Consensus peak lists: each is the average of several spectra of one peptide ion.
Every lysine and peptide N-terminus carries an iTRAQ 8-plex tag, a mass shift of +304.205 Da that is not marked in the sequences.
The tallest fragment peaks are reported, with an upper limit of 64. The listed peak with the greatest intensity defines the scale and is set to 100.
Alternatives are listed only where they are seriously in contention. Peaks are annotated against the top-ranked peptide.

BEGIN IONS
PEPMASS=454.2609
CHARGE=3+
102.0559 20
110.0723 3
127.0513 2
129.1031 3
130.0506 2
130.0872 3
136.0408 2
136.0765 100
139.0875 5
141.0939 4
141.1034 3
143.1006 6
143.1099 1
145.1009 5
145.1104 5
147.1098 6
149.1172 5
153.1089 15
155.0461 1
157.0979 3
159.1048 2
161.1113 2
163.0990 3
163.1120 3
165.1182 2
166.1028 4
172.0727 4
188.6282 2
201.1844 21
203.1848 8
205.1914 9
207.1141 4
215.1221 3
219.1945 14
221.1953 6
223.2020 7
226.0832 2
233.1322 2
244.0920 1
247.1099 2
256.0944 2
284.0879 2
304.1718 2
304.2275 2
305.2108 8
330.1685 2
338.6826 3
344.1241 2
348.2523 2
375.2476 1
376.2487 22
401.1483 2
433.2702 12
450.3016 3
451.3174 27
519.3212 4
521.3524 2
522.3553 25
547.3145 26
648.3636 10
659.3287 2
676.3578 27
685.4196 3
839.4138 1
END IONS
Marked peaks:
- immonium E, 102.0559
- immonium Y, 136.0765
- internal-GN, 172.0727
- internal-NE-H2O, 226.0832
- internal-NE, 244.0920
- cleaved tag, 305.2108
- a1, 348.2523
- b1, 376.2487
- b2, 433.2702
- y1, 451.3174
- a3, 519.3212
- y2, 522.3553
- b3, 547.3145
- a4, 648.3636
- b4-NH3, 659.3287
- b4, 676.3578
- y3, 685.4196
- b5, 839.4138
Putative peptide: AGNEYAK
Match probability: 99%
Modified residues: only the fixed ones
Calculated monoisotopic mass: 1359.7608 Da
Intensity explained: 61%
Bond coverage: 6 of 6
Protein match: Aconitate hydratase B (acnB, P36683)
Residues whose order the peaks leave open: none

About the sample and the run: Organism of origin: Escherichia coli. Fragmentation was carried out by HCD.